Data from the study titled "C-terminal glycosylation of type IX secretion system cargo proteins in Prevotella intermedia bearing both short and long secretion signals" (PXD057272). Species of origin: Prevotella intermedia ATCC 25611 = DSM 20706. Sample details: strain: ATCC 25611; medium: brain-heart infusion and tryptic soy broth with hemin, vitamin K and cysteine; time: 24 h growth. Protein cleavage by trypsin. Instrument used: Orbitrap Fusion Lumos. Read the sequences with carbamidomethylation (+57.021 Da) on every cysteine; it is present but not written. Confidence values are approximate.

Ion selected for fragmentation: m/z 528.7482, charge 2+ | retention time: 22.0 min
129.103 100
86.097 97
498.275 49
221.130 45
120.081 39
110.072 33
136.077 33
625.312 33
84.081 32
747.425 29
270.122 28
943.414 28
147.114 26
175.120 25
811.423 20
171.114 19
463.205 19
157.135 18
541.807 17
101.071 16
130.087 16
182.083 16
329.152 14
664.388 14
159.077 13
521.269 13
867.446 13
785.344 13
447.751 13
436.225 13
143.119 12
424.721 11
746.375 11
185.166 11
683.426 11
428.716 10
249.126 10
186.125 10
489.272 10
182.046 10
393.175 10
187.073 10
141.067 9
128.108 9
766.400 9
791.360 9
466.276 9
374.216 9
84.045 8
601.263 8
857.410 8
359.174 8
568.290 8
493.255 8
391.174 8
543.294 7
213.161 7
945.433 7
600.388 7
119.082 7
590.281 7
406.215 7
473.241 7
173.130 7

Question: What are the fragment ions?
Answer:
86.097 immonium L/I
110.072 immonium H
625.312 y6
270.122 y2
943.414 y9
171.114 b2
463.205 y9-H2O++
101.071 immonium Q
785.344 y7
143.119 a2
393.175 y7++
84.045 immonium Q-NH3
568.290 y5
493.255 y4-H2O

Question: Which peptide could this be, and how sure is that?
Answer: IGTCGGLQHN (high, 99%)